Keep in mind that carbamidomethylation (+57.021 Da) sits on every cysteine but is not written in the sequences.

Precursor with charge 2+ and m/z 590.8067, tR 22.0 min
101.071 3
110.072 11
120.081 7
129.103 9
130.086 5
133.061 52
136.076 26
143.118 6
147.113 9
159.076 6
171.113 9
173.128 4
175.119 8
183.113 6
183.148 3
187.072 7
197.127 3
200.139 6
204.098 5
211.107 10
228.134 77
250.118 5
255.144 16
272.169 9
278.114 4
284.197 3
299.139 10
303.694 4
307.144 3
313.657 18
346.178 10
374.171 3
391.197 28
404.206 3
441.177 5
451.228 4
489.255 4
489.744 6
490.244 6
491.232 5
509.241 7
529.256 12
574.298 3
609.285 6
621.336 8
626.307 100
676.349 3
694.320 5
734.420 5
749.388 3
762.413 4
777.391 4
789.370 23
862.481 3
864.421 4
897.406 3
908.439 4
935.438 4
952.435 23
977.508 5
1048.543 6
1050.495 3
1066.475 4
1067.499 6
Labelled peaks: y1 (133.061) | y2 (204.098) | y8 (897.406) | b2 (171.113) | b3 (284.197) | b6 (621.336) | b7 (734.420) | b8 (862.481) | b9 (977.508) | b9^2+ (489.255) | b10 (1048.543) | y2-NH3 (187.072) | a2 (143.118) | internal LAEH (451.228) | Q immonium (101.071) | H immonium (110.072)
Possible peptides:
  LGLAEHIQDAN | probable, 90%
Modified residues: none
Precursor error: +8.8 ppm
Explained intensity: 20%
Specificity: one end was not made by the enzyme
Order not shown by the fragments: L1-G2, A4-H6

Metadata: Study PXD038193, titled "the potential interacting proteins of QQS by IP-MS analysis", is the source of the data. The sample originates from Arabidopsis thaliana. Experimental condition: material: anthers; time: flower stage 12-15; genotype: QQS overexpression (35S:QQS-Flag); extract: anti-FLAG immunoprecipitation. Peptides were produced with trypsin as the protease. The mass spectrometer used was LTQ, with HCD as the fragmentation method.